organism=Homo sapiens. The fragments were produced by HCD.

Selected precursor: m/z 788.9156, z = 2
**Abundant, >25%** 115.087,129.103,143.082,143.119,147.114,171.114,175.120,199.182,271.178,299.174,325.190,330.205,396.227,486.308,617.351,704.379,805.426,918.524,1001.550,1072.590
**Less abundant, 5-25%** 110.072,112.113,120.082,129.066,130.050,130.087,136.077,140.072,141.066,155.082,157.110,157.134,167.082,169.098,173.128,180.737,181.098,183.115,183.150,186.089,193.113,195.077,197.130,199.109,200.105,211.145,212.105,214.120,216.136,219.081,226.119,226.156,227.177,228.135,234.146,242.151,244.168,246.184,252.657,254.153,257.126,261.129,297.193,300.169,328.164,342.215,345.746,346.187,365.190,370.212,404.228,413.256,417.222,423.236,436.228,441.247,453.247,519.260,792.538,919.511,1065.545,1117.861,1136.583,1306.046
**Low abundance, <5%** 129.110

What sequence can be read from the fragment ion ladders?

The 2+ precursor ion, m/z 788.9156, has neutral mass 1575.817 Da.

The y ions, taken from the C-terminus, build up from water plus a proton (19.018):
y? 330.205: +311.187 = a gap of unknown composition
y? 486.308: +156.103 = R
y? 617.351: +131.043 = M
y? 704.379: +87.028 = S
y? 805.426: +101.047 = T
y? 918.524: +113.098 = L/I
y? 1065.545: +147.021 = M(+15.99)
y? 1136.583: +71.038 = A
Between the last y ion and the whole peptide (MH+): 440.24 = a gap of unknown composition

The b ions, taken from the N-terminus, build up from a proton (1.007):
b2 143.082: +142.075 = tentatively A + A
b3 214.120: +71.038 = A
b? 328.164: +114.044 = tentatively N, or G + G
b? 441.247: +113.083 = L/I

These steps get as far as {142.075}A{114.044}LAM[Oxidation]LTSMR{311.187}, leaving the gaps open. Mass does not tell L from I, so L stands for either.

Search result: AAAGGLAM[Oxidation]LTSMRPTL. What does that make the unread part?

AA accounts for the 142.075 gap (calc. 142.074).
GG accounts for the 114.044 gap (calc. 114.043).
PTL accounts for the 311.187 gap (calc. 311.185).
Total: 1575.811 Da calculated, 1575.817 Da from the precursor.

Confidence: secure, 99%
Peak labels:
330.21: y3 +PTL
486.31: y4 +R
617.35: y5 +M
704.38: y6 +S
805.43: y7 +T
918.52: y8 +L
1065.55: y9 +M[Oxidation]
1136.58: y10 +A
143.08: b2 +AA
214.12: b3 +A
328.16: b5 +GG
441.25: b6 +L
1001.55: y9-CH4SO
1072.59: y10-CH4SO
423.24: b6-H2O
115.09: a2
300.17: a5
413.26: a6
186.09: int(AGG)
200.11: int(AAG)
228.14: int(GGL)
242.15: int(GLA)
257.13: int(AAGG)
299.17: int(AGGL)